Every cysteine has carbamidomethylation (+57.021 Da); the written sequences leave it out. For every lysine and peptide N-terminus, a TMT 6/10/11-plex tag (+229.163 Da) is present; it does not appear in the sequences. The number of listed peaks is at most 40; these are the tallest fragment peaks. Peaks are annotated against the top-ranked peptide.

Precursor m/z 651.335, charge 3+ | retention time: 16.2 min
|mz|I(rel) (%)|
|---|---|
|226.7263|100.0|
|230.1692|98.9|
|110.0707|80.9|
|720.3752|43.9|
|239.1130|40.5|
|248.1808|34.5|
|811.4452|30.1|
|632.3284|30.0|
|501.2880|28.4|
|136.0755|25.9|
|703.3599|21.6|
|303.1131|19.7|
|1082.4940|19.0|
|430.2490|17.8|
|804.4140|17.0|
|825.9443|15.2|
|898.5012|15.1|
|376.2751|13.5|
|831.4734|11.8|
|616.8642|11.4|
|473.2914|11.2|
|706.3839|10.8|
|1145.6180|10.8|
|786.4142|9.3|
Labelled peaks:
230.1692,cleaved tag
110.0707,H immonium
720.3752,b9(2+)
239.1130,y2-CH4SO
632.3284,b4
501.2880,b3
136.0755,Y immonium
703.3599,b5
303.1131,y2
1082.4940,b8
430.2490,b2
804.4140,b6
473.2914,a3
786.4142,b6-H2O
Peptide call: EAAMATYDKPIHM[Oxidation] (99%)
Elemental formula: C80[13C]8H140N18[15N]2O25S2
Calculated monoisotopic mass: 1950.9949 Da
Explained intensity: 65%
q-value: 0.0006
Order not fixed by the main ion series: E1-A2, Y7-D8, P10-I11, H12-M13

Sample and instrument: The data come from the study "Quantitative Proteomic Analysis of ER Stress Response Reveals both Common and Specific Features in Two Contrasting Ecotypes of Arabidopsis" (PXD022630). Sample organism: Arabidopsis thaliana. The sample: material: whole seedlings. The protease used was trypsin. Data were collected with HCD fragmentation on Q Exactive.